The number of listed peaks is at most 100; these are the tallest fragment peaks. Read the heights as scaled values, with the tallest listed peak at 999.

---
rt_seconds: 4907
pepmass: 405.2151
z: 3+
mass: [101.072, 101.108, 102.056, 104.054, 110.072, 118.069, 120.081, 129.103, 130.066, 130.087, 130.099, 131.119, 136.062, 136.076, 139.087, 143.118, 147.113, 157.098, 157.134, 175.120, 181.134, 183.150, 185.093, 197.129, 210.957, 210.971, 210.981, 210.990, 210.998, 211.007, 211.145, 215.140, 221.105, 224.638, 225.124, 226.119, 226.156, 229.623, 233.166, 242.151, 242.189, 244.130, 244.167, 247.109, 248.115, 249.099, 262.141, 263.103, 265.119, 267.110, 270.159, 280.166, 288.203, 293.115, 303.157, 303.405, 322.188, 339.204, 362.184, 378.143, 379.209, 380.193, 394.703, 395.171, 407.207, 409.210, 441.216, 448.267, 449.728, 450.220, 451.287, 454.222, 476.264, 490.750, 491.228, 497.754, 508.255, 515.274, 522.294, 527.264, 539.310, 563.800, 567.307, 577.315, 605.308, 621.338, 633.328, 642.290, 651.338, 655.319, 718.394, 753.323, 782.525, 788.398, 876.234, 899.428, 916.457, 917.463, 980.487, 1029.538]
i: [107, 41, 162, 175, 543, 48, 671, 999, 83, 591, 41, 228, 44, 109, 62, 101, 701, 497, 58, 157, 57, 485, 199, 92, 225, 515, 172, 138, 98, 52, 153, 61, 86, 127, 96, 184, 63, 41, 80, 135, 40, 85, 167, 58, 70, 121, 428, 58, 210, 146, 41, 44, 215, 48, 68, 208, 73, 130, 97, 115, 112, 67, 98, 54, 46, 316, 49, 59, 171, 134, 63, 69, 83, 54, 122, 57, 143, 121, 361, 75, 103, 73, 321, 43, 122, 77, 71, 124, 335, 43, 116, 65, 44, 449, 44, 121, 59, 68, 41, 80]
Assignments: y1 at 147.113; y2 at 262.141; y3 at 409.210; y4 at 522.294; y5 at 651.338; y6 at 788.398; y6++ at 394.703; y7 at 916.457; y8 at 1029.538; y8++ at 515.274; y9++ at 563.800; b2 at 185.093; y1-H2O at 129.103; y1-NH3 at 130.087; y2-H2O at 244.130; y5-H2O at 633.328; y7-NH3 at 899.428; y7-H2O++ at 449.728; y7-NH3++ at 450.220; b3-H2O at 280.166; a2 at 157.098; internal PLQ at 339.204; internal HEL-H2O at 362.184; internal LQH at 379.209; internal HEL at 380.193; internal QHE at 395.171; internal PLQH at 476.264; internal LQHE at 508.255; internal HELF at 527.264; internal PLQHE at 605.308; internal PLQHEL at 718.394; Q immonium at 101.072; K immonium at 101.108; E immonium at 102.056; H immonium at 110.072; F immonium at 120.081; y7 isotope at 917.463
Proposed sequence: SPLQHELFDK, probability 0.99
PTMs: none
Chemical formula: C55H84N14O17
Monoisotopic mass: 1212.6139 Da
Precursor mass error: +7.9 ppm
Intensity explained: 55%
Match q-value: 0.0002
Source protein: Polymerase (DNA-directed), delta interacting protein 2, isoform B (POLDIP2, Q8IPQ6)
Residues: 242-251
Species: Drosophila melanogaster
Precursor neutral mass: 1212.623 Da
Order not shown by the fragments: none

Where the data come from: The biological source of the sample is Drosophila melanogaster. The proteins had been digested by trypsin. Acquired with HCD fragmentation.